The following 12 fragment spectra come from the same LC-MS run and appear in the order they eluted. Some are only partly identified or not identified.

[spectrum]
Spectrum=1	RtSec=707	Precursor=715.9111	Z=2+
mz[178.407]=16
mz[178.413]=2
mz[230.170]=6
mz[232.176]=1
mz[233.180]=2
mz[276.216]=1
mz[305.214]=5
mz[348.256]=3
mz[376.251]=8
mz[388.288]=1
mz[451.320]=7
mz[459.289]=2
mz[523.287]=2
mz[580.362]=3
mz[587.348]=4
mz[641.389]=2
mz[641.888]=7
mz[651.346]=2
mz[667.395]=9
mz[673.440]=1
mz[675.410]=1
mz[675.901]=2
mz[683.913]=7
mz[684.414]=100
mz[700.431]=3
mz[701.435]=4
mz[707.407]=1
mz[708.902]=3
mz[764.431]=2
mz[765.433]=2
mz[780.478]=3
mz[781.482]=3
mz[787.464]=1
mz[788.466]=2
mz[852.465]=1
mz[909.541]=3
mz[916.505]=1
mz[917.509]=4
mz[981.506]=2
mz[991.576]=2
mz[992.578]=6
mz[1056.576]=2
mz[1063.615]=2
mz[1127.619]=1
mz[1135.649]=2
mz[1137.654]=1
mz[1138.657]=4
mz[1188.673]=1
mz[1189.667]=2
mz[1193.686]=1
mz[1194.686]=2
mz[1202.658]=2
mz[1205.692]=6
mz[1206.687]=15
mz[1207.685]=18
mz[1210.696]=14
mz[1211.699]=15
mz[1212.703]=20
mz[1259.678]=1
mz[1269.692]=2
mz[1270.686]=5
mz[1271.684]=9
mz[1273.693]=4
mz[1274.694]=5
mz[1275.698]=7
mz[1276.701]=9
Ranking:
1) (tmtpro)-AM(ox)QISEK(tmtpro) (90%)
Interpreted peaks:
mz,ion
305.214,whole tag
348.256,a1
376.251,b1
451.320,y1
459.289,b2-CH4SO
523.287,b2
580.362,y2
587.348,b3-CH4SO
651.346,b3
667.395,y3
683.913,parent-CH4SO^2
700.431,b4-CH4SO
764.431,b4
780.478,y4
787.464,b5-CH4SO
916.505,b6-CH4SO
991.576,y6-CH4SO

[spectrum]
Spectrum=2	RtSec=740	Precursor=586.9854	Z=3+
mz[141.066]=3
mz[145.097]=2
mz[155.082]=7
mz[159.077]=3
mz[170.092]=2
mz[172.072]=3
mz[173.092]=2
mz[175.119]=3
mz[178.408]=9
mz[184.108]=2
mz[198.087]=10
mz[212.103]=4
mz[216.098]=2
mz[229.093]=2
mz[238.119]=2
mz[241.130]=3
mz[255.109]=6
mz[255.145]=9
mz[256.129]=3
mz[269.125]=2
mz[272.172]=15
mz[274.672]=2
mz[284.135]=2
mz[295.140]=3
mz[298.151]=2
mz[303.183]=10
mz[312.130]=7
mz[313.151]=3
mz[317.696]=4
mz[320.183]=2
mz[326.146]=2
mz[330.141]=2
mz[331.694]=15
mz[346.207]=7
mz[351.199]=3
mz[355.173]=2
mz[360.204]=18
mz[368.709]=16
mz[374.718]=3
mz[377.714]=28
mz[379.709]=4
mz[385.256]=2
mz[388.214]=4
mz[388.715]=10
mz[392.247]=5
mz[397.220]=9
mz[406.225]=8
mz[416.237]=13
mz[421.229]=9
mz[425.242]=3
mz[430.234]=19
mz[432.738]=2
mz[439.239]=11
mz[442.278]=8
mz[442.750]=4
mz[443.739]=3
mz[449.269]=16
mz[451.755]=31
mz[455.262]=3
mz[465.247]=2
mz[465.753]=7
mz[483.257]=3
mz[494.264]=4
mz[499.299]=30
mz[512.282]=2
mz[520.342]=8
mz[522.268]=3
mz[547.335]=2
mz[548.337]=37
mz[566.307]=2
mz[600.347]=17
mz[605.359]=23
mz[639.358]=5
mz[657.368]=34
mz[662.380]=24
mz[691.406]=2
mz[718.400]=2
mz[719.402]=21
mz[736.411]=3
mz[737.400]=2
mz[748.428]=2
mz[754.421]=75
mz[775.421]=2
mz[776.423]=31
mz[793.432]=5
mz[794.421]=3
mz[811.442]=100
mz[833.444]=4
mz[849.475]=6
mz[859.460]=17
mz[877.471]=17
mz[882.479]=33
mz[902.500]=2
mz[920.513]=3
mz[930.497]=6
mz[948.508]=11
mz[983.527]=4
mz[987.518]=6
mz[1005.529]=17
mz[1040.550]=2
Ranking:
1) (tmtpro)-SGVGGGGTAGPGTGGLPR (99%)
Interpreted peaks:
mz,ion
141.066,internal GT-H2O
145.097,internal TA-CO
155.082,internal GP
159.077,internal GT
172.072,internal GGG
173.092,internal TA
175.119,y1
198.087,internal GGT-H2O
212.103,internal GPG
216.098,internal GGT
229.093,internal GGGG
238.119,internal PGT-H2O
255.145,y2-NH3
256.129,internal PGT
272.172,y2
313.151,internal GPGT
320.183,y7-H2O^2
368.709,y8-H2O^2
377.714,y8^2
385.256,y3
392.247,b1
397.220,y9-H2O^2
406.225,y9^2
432.738,y10-H2O^2
442.278,y4
449.269,b2
483.257,y11-H2O^2
499.299,y5
520.342,a3
548.337,b3
600.347,y6
605.359,b4
639.358,y7-H2O
657.368,y7
662.380,b5
691.406,a6
719.402,b6
736.411,y8-H2O
737.400,y8-NH3
748.428,a7
754.421,y8
776.423,b7
793.432,y9-H2O
794.421,y9-NH3
811.442,y9
849.475,a8
859.460,b8-H2O
877.471,b8
882.479,y10
920.513,a9
930.497,b9-H2O
948.508,b9
983.527,y11
987.518,b10-H2O
1005.529,b10
1040.550,y12

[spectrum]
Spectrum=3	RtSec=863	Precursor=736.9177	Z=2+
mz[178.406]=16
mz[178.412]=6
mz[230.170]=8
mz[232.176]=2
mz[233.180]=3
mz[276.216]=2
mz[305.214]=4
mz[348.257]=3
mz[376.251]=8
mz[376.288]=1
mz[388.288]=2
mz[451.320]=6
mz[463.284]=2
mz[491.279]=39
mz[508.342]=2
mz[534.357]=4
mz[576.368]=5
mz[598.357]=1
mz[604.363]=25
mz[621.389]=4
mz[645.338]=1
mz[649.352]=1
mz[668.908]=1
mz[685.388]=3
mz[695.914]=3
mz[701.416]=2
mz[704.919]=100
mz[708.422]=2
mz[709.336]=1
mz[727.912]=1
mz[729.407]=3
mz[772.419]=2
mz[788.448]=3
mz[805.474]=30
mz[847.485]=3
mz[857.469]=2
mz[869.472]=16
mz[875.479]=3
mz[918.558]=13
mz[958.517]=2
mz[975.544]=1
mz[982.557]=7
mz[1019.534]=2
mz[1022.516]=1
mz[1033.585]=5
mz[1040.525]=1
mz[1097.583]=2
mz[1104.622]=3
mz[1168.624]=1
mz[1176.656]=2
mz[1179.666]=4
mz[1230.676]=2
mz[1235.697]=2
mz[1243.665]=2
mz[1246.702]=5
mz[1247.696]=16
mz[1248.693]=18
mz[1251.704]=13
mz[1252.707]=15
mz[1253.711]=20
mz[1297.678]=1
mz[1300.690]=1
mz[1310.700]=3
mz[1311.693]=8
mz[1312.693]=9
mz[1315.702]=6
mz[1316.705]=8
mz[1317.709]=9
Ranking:
1) (tmtpro)-ADLPSSM(ox)K(tmtpro) (99%)
Interpreted peaks:
mz,ion
305.214,whole tag
348.257,a1
376.251,b1
451.320,y1
463.284,a2
491.279,b2
534.357,y2-CH4SO
576.368,a3
598.357,y2
604.363,b3
621.389,y3-CH4SO
685.388,y3
701.416,b4
704.919,parent-CH4SO^2
708.422,y4-CH4SO
727.912,parent-H2O^2
772.419,y4
788.448,b5
805.474,y5-CH4SO
847.485,a6
857.469,b6-H2O
869.472,y5
875.479,b6
918.558,y6-CH4SO
958.517,b7-CH4SO
982.557,y6
1022.516,b7
1033.585,y7-CH4SO
1097.583,y7

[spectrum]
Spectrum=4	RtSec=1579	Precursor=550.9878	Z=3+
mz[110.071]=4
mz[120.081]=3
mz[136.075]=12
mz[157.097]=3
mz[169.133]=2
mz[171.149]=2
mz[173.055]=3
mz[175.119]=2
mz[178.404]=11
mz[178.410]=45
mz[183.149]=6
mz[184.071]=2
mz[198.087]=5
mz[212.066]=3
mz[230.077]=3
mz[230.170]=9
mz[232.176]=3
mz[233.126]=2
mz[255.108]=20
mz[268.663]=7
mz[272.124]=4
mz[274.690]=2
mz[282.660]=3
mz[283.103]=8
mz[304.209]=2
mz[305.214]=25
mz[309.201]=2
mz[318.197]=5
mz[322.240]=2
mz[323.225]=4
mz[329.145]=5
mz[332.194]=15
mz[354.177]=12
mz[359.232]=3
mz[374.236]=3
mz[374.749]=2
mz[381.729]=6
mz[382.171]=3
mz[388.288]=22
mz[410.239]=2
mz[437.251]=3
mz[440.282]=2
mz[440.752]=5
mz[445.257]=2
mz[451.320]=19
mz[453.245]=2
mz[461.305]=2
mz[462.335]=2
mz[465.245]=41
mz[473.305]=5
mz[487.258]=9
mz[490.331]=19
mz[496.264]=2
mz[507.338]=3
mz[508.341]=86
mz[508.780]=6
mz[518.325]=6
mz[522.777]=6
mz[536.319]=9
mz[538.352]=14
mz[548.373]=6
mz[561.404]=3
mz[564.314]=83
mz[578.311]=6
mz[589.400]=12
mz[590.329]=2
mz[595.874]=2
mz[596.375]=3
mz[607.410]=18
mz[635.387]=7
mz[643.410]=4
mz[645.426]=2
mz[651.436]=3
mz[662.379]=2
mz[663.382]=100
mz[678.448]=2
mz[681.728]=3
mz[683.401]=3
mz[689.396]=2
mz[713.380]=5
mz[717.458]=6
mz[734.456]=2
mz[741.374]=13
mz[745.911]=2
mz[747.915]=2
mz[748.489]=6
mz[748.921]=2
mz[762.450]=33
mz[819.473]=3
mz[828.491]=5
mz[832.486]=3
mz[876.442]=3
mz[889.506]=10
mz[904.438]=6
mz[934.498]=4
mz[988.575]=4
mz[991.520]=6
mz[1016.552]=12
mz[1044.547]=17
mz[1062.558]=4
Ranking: not identified

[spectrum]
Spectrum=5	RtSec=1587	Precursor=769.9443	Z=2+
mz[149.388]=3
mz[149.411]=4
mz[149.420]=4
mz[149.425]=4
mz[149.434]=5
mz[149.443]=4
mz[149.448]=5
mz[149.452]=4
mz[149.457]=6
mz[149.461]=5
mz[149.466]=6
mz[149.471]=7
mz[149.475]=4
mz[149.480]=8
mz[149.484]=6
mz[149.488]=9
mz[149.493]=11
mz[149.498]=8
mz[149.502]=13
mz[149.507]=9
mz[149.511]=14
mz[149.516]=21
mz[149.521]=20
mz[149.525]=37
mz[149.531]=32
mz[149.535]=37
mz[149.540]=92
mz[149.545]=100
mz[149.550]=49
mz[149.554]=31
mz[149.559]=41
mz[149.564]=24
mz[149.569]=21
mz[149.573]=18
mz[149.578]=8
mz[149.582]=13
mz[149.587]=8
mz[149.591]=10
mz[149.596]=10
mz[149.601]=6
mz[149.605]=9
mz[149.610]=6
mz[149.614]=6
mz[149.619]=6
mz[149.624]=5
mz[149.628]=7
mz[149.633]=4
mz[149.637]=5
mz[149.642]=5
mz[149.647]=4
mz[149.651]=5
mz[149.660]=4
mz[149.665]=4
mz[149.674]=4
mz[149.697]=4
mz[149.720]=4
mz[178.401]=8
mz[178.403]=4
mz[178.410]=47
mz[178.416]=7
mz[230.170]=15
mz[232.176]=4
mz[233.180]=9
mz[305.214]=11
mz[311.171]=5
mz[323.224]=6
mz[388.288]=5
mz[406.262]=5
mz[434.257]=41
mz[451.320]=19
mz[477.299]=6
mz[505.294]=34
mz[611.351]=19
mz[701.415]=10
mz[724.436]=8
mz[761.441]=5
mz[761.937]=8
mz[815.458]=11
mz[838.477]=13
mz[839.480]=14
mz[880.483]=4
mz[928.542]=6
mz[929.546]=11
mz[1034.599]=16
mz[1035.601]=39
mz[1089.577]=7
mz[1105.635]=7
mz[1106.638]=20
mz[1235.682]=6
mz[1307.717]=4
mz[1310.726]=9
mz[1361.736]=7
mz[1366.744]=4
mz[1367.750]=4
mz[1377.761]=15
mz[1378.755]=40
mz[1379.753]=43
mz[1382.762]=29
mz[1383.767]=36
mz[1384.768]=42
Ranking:
1) (tmtpro)-EAPVNLC(cam)K(tmtpro) (75%)
Interpreted peaks:
mz,ion
305.214,whole tag
406.262,a1
434.257,b1
451.320,y1
477.299,a2
505.294,b2
611.351,y2
701.415,b4
724.436,y3
815.458,b5
838.477,y4
839.480,y4 isotope
928.542,b6
1034.599,y6
1105.635,y7

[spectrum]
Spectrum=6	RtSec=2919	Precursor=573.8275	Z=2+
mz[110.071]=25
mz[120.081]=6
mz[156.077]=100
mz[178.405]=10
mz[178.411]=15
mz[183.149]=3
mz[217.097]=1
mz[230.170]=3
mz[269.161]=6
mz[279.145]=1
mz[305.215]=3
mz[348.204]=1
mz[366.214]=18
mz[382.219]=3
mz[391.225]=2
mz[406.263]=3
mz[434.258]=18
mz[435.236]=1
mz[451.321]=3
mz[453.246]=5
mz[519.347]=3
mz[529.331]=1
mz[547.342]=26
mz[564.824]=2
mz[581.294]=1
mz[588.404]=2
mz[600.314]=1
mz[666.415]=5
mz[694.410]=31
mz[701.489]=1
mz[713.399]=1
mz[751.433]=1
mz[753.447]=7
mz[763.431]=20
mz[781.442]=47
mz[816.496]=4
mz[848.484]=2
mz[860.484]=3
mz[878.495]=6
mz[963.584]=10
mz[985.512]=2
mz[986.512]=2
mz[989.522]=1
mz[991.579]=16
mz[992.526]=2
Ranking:
1) (tmtpro)-ELFSPLH (99%)
Interpreted peaks:
mz,ion
110.071,imm. H
120.081,imm. F
156.077,y1
269.161,y2
305.215,whole tag
348.204,y3-H2O
366.214,y3
406.263,a1
434.258,b1
435.236,y4-H2O
453.246,y4
519.347,a2
529.331,b2-H2O
547.342,b2
564.824,parent-H2O^2
600.314,y5
666.415,a3
694.410,b3
713.399,y6
753.447,a4
763.431,b4-H2O
781.442,b4
860.484,b5-H2O
878.495,b5
963.584,a6
991.579,b6

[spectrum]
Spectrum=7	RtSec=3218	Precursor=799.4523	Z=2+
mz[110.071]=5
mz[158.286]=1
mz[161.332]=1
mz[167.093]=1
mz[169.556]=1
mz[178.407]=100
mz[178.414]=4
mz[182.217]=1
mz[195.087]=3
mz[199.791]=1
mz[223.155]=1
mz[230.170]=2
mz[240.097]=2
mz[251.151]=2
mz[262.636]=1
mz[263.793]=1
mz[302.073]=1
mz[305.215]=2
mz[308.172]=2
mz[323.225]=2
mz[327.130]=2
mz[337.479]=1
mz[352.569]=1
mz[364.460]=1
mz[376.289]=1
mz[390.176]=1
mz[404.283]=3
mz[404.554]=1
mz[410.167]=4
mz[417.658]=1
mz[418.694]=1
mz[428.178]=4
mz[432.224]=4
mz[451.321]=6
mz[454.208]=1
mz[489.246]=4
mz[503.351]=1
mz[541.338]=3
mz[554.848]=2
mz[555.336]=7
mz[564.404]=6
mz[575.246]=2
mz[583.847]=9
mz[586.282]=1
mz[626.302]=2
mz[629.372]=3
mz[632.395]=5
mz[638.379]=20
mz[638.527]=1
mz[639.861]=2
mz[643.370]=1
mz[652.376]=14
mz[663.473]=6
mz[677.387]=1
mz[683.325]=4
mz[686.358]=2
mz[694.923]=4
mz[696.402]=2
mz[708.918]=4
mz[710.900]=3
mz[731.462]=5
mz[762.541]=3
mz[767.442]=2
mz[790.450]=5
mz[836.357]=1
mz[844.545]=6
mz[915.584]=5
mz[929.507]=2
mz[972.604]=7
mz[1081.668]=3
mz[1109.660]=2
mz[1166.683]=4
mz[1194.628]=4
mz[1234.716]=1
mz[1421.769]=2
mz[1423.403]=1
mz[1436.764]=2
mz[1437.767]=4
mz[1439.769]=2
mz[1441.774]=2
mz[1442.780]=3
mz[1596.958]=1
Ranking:
1) (tmtpro)-VVEVLAGHGHLY (99%)
Interpreted peaks:
mz,ion
110.071,imm. H
305.215,whole tag
308.172,internal GHL
376.289,a1
404.283,b1
432.224,y3
489.246,y4
503.351,b2
555.336,b8^2
583.847,b9^2
626.302,y5
632.395,b3
643.370,b10-H2O^2
652.376,b10^2
683.325,y6
708.918,b11^2
731.462,b4
790.450,parent-H2O^2
844.545,b5
915.584,b6
972.604,b7
1081.668,a8
1109.660,b8
1166.683,b9
1194.628,y11

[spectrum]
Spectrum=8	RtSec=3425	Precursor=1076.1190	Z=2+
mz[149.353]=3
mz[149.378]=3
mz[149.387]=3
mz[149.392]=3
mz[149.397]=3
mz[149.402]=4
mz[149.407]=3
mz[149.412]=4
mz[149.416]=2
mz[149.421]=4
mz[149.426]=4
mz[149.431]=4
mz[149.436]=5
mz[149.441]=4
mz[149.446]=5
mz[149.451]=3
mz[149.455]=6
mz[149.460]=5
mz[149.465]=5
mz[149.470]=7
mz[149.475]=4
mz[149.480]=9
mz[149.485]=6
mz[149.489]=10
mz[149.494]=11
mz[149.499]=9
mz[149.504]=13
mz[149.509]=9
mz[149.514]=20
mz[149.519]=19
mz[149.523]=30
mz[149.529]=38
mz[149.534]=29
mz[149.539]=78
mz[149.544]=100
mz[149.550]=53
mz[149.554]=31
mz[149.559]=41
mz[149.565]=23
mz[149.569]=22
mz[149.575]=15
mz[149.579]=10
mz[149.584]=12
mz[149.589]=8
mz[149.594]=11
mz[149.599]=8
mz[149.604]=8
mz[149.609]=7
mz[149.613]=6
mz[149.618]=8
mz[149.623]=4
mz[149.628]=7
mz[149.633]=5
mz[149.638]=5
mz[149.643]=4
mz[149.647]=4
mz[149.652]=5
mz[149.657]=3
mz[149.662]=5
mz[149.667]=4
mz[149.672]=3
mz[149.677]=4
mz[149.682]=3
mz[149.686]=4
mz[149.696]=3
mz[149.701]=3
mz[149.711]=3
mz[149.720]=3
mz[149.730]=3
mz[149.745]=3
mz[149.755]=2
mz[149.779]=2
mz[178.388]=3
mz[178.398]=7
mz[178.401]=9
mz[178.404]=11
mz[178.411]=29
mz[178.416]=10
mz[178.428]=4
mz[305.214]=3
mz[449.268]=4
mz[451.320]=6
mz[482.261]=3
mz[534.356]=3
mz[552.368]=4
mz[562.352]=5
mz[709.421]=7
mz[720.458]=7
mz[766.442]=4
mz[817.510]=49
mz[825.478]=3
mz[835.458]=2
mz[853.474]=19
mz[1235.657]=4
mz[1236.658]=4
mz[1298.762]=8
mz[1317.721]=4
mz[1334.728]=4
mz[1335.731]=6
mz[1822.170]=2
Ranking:
1) (tmtpro)-GSLFGSPPTSVPPATK(tmtpro) (90%)
Interpreted peaks:
mz,ion
305.214,whole tag
449.268,b2
451.320,y1
534.356,a3
552.368,y2
562.352,b3
709.421,b4
720.458,y4
766.442,b5
817.510,y5
825.478,a6
835.458,b6-H2O
853.474,b6
1235.657,b10
1236.658,b10 isotope
1298.762,y10
1334.728,b11

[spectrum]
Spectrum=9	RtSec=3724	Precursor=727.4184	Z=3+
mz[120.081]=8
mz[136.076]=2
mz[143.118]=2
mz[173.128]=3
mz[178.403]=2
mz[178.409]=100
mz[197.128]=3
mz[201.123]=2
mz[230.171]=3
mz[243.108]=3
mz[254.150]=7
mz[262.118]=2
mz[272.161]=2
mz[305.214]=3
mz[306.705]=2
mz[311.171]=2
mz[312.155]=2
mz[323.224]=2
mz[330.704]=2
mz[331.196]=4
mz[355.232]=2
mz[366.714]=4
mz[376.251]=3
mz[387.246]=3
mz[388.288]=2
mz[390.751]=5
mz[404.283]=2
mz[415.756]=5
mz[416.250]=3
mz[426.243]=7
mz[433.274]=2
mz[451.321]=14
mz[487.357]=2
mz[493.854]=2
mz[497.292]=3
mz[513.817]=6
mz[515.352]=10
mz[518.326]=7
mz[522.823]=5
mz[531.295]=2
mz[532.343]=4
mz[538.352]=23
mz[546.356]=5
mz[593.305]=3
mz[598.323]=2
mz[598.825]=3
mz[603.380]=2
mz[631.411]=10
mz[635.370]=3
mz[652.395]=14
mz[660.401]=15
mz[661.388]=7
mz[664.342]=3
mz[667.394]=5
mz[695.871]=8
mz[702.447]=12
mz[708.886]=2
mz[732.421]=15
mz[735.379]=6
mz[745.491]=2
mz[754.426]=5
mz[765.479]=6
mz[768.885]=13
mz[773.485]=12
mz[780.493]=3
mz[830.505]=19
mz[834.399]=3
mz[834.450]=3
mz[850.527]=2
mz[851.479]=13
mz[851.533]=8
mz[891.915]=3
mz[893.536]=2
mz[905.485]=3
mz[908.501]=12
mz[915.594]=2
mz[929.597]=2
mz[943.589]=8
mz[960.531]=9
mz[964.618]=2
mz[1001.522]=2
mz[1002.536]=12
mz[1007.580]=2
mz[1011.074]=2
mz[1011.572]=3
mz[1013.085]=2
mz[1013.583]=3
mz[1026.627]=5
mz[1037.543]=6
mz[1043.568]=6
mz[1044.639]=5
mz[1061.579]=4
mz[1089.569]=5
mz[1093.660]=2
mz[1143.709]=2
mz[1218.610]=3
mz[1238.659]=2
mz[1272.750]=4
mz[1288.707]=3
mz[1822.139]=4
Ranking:
1) (tmtpro)-AGIGGLGITVEGPSESK(tmtpro) (99%)
Interpreted peaks:
mz,ion
254.150,internal GIT-H2O
272.161,internal GIT
305.214,whole tag
376.251,b1
426.243,y5^2
433.274,b2
451.321,y1
538.352,y2
546.356,b3
603.380,b4
660.401,b5
667.394,y3
695.871,y11-NH3^2
745.491,a6
754.426,y4
773.485,b6
830.505,b7
834.450,y5-NH3
851.479,y5
908.501,y6
915.594,a8
943.589,b8
1026.627,b9-H2O
1037.543,y7
1044.639,b9
1143.709,b10
1272.750,b11

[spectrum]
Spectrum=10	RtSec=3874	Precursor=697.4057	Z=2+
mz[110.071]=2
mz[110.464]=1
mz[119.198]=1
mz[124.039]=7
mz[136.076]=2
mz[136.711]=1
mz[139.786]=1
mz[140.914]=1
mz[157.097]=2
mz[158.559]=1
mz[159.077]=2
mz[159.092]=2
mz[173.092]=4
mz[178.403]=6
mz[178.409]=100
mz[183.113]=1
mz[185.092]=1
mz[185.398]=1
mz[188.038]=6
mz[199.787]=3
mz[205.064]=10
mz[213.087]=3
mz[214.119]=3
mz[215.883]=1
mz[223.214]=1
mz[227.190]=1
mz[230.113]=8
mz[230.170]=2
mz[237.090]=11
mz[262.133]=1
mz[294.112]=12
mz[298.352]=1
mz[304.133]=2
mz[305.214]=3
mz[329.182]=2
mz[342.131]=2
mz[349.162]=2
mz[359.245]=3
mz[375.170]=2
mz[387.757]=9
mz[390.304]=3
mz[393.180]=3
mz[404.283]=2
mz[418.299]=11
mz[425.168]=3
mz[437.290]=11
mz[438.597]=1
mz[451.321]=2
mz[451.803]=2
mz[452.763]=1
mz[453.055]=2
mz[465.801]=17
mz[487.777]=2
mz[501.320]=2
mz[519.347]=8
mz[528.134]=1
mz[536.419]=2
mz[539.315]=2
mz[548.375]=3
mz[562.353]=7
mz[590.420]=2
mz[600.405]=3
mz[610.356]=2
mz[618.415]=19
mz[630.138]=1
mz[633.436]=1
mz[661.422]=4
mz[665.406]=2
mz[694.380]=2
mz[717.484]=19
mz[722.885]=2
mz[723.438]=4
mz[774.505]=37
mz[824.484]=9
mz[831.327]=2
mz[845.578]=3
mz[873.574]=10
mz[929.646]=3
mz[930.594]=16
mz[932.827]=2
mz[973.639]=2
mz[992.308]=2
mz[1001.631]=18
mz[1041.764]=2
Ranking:
1) (tmtpro)-ITVVGVGAVGM(ox)A (99%)
Interpreted peaks:
mz,ion
173.092,y2-CH4SO
214.119,internal GVG
230.113,y3-CH4SO
237.090,y2
294.112,y3
304.133,internal VGM(ox)
305.214,whole tag
329.182,y4-CH4SO
375.170,y4-H2O
390.304,a1
393.180,y4
418.299,b1
519.347,b2
590.420,a3
600.405,b3-H2O
618.415,b3
665.406,parent-CH4SO^2
717.484,b4
774.505,b5
845.578,a6
873.574,b6
930.594,b7
973.639,a8
1001.631,b8

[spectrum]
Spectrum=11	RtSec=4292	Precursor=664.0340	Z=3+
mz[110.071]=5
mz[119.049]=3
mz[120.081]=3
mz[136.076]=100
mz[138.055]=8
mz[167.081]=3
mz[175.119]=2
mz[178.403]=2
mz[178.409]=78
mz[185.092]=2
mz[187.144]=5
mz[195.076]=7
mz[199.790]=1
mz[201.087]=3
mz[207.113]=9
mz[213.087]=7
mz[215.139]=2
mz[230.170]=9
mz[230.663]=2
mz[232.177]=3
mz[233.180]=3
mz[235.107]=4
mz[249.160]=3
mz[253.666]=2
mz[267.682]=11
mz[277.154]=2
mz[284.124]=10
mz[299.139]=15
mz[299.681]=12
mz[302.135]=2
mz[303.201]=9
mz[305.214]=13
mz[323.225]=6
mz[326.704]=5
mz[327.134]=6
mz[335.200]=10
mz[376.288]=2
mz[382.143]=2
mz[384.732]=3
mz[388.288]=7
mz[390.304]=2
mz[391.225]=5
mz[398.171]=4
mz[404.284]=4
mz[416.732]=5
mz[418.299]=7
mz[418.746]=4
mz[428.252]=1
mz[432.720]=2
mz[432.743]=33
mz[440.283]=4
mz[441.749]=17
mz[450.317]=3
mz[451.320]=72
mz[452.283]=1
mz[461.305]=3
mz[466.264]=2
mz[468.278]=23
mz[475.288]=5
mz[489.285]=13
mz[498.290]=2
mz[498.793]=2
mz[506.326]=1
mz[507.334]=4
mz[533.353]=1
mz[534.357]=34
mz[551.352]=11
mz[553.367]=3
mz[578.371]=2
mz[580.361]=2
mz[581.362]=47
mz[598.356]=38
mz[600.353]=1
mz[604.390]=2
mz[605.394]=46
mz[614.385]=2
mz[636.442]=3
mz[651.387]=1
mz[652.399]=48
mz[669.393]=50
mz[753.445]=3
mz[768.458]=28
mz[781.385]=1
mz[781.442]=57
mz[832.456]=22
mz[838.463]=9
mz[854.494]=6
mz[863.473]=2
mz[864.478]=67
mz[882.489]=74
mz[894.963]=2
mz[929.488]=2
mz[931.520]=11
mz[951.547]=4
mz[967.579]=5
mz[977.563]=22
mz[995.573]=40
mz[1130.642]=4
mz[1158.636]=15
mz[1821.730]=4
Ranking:
1) (tmtpro)-YLAETLYYAM(ox)K(tmtpro) (99%)
Interpreted peaks:
mz,ion
136.076,imm. Y
187.144,internal TL-CO
201.087,internal AE
207.113,internal YA-CO
215.139,internal TL
235.107,internal YA
249.160,internal LY-CO
267.682,y2-CH4SO^2
277.154,internal LY
284.124,internal AET-H2O
299.139,internal YY-CO
299.681,y2^2
302.135,internal AET
303.201,y3-CH4SO^2
305.214,whole tag
327.134,internal YY
335.200,y3^2
382.143,internal YAM(ox)
384.732,y4-CH4SO^2
398.171,internal YYA
416.732,y4^2
440.283,a1
451.320,y1
468.278,b1
534.357,y2-CH4SO
553.367,a2
581.362,b2
598.356,y2
605.394,y3-CH4SO
652.399,b3
669.393,y3
753.445,a4
768.458,y4-CH4SO
781.442,b4
832.456,y4
854.494,a5
864.478,b5-H2O
882.489,b5
931.520,y5-CH4SO
967.579,a6
977.563,b6-H2O
995.573,b6
1130.642,a7
1158.636,b7

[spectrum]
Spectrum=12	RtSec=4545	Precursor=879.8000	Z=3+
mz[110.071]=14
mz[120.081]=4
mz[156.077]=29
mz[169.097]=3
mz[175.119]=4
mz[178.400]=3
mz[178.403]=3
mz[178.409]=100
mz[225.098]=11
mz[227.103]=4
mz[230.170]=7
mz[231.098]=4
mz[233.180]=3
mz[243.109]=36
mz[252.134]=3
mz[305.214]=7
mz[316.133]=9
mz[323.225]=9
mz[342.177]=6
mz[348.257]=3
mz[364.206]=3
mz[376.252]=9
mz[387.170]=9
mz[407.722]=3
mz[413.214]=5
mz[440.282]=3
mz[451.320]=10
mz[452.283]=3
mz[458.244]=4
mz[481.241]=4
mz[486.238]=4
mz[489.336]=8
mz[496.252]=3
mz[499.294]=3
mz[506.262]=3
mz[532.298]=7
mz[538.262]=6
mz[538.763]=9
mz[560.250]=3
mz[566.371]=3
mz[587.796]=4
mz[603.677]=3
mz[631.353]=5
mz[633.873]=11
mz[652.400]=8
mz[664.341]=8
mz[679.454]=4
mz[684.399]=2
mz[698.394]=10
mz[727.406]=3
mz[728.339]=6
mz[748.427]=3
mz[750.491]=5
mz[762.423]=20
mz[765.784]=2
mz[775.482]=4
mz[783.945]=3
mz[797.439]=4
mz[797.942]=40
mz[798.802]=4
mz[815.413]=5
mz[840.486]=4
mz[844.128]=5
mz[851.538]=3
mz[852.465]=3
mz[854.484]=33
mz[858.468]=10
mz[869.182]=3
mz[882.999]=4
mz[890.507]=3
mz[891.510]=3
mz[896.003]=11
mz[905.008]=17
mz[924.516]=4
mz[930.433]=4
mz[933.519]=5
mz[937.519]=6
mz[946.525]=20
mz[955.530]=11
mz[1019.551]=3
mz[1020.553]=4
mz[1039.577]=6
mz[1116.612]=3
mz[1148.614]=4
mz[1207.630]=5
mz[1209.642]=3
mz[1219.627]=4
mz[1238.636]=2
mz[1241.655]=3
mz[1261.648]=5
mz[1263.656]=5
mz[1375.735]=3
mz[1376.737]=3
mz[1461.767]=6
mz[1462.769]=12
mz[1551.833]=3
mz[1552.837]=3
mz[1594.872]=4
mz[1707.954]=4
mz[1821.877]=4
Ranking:
1) (tmtpro)-GHLDSM(ox)NVSLNQEDLNLLFR isolated at M+2 (80%)
Interpreted peaks:
mz,ion
110.071,imm. H
120.081,imm. F
175.119,y1
305.214,whole tag
364.206,b4^2
407.722,b5^2
481.241,b6^2
499.294,b2
538.262,b7^2
538.763,b7^2 isotope
587.796,b8^2
727.406,b4
775.482,y6
890.507,y7
891.510,y7 isotope
1019.551,y8
1020.553,y8 isotope
1261.648,y10
1461.767,y12
1462.769,y12 isotope

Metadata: Source species: Homo sapiens. Sample conditions: strain: HCT116; material: cell lysate; extract: soluble fraction after 48-58 °C heat gradient; multiplexed treatments: water control, O-acetyl-ADP-ribose, ADP-ribose, nicotinamide, NAD, AMP (1 mM each). The sample was digested using trypsin. Run on Orbitrap Fusion Lumos, fragmented with HCD.